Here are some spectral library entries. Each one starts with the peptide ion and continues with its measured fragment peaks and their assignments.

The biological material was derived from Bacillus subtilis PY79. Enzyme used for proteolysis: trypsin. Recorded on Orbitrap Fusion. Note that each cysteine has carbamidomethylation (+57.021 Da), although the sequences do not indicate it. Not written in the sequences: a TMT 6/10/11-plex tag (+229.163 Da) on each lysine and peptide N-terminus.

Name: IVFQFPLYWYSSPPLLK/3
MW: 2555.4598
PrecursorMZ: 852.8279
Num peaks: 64
119.050 16
120.081 145 immonium F
132.081 24
136.076 221 immonium Y
157.098 22
159.092 293 immonium W
176.160 16
181.085 12
183.150 140 int(PL-CO)
188.160 12
191.082 30
211.145 145 int(PL)
230.171 247 whole tag
247.179 44
248.182 197
259.124 40
259.270 559
277.136 12
305.130 22
308.198 40 int(PPL)
315.261 73 a1
322.156 88 int(YW-CO)
343.256 169 b1
346.216 20
350.152 61 int(YW)
374.210 45 int(PLY)
376.278 324 y1
393.288 18
399.282 16
414.330 22 a2
419.174 14
421.283 44 int(PPLL)
439.293 15
442.325 244 b2
473.332 12
489.362 318 y2
551.264 17
561.400 19 a3
589.394 231 b3
602.447 152 y3
606.421 75
639.426 20
643.401 65
685.549 12
689.458 112 a4
699.500 583 y4
712.908 17
717.453 939 b4
778.544 23
796.553 887 y5
820.533 36
836.527 160 a5
864.522 999 b5
883.585 84 y6
934.594 29
961.574 108 b6
970.617 111 y7
1046.665 76 a7
1074.659 341 b7
1133.678 61 y8
1209.727 81 a8
1237.722 143 b8
1317.760 18
1423.805 52 b9
Reliability: high, 99%

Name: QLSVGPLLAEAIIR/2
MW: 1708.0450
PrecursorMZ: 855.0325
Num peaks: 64
110.071 75
112.076 24
120.081 53
136.076 44
138.092 27
175.119 139 y1
176.160 64
178.234 117
179.118 31
183.149 28 int(PL-CO)
188.160 46
211.145 26 int(PL)
230.171 396 whole tag
231.151 23
247.197 51
248.181 141
259.268 999
268.167 31 int(GPL)
271.177 44 y2-NH3
315.178 24
330.235 143 a1
358.230 294 b1
364.232 36
376.277 87
428.270 26
443.319 36 a2
462.299 26
462.791 55
471.314 158 b2
472.325 115 y4
519.333 64
530.350 34 a3
540.010 24
548.339 28
558.347 223 b3
581.333 27
601.377 23
629.421 26 a4
639.406 46 b4-H2O
657.416 92 b4
672.405 29 y6
701.440 41
714.437 180 b5
785.490 28 y7
811.490 58 b6
838.522 36
924.574 167 b7
973.610 49
995.629 112 y9
1030.646 37
1037.664 45 b8
1052.651 242 y10
1079.668 79
1081.484 32
1151.719 107 y11
1237.742 36 b10
1238.751 238 y12
1308.781 30 b11
1351.835 211 y13
1462.884 25
1479.885 59
1533.912 37
1550.926 482
1692.035 57
Reliability: high, 99%

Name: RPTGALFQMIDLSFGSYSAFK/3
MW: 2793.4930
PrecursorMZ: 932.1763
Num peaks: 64
101.071 23 immonium Q
109.065 21
112.076 18
118.051 18
118.595 21
120.082 121 immonium F
123.081 26
136.076 48 immonium Y
150.113 69
178.233 418
183.150 28
183.935 24
185.593 26
207.113 33
208.462 28
219.136 44
220.187 63
230.171 202 whole tag
246.976 27
248.182 999
259.268 956
260.218 44
264.177 84
274.301 27
290.033 31
321.823 29
332.637 31
344.096 33
350.381 33
376.278 173 y1
413.263 51 b6^2
419.767 43
463.594 36
468.498 34
486.798 51 b7^2
495.313 84
514.196 39
523.347 108 y2
536.831 80
539.675 49
551.331 57
594.384 67 y3
612.390 47
621.244 43
627.315 38
681.420 198 y4
730.907 63
845.968 56
846.226 53
883.138 50
942.136 52
944.599 77 a7
972.588 63 b7
984.157 174
984.360 98
984.561 126
984.762 91
988.536 129 y7
1100.649 687 b8
1135.602 54 y8
1231.692 167 b9
1459.804 744 b11
1817.755 62
1971.005 60
Reliability: fairly high, 90%

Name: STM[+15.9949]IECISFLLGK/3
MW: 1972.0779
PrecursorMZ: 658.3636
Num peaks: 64
102.056 27 immonium E
110.072 90
120.081 250 immonium F
133.043 24 immonium C(cam)
136.076 54
150.115 23
155.082 47
176.160 52
188.160 30
226.119 135
230.171 462 whole tag
240.172 41
248.182 327
259.265 999
301.245 84
302.151 35
315.261 35
329.240 188
343.145 52
343.256 39
376.277 245 y1
433.299 325 y2
438.268 23
442.324 119
455.783 44
468.265 22
487.252 41
489.362 42
501.288 27 b3-CH4SO
543.373 70
546.383 179 y3
549.318 26
558.346 43
559.436 23
563.342 23
565.288 122 b3
571.368 418
573.303 24
587.431 119
600.394 32
628.388 23
630.406 175
630.473 32
650.378 23 a4
651.327 24
678.372 112 b4
714.438 126
743.416 39 b5-CH4SO
752.389 26
804.448 77
807.415 243 b5
827.520 23
876.439 64
893.532 29
893.567 37 y6
903.447 40 b6-CH4SO
967.447 113 b6
979.640 26
985.590 36
1056.626 52
1061.700 34
1085.551 52
1149.552 109 b8-H2O
1167.567 25 b8
Reliability: high, 99%

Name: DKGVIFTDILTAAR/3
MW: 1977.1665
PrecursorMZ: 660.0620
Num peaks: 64
110.071 57
120.081 84 immonium F
136.076 40
175.119 102 y1
176.160 42
188.160 25
205.085 58
230.171 308 whole tag
248.181 152
259.268 999
304.190 31
315.177 30
315.260 54
343.255 93
345.198 60 b1
366.245 26
376.277 330
418.242 31 y4
457.252 25
472.322 77
502.286 38
529.336 31
531.327 59 y5
547.346 25
563.360 122
570.383 37
575.335 26
644.411 195 y6
654.396 43
673.425 25
674.461 33 a2
700.422 43
702.456 27 b2
759.438 58 y7
759.478 90 b3
830.552 333 a4
858.548 307 b4
860.488 106 y8
922.401 26
944.650 28
971.635 223 b5
1007.555 152 y9
1090.706 43 a6
1118.702 118 b6
1120.640 112 y10
1176.645 83
1219.748 43 b7
1276.729 53 y12
1290.748 28
1316.769 41 b8-H2O
1334.770 803 b8
1419.859 28 a9
1447.862 162 b9
1560.945 59 b10
1633.988 116 y13
1643.982 53 b11-H2O
1661.922 71
1663.923 35
1749.019 52
1776.021 34
1788.019 27
1803.032 100
1820.051 537
1849.051 26
Reliability: high, 99%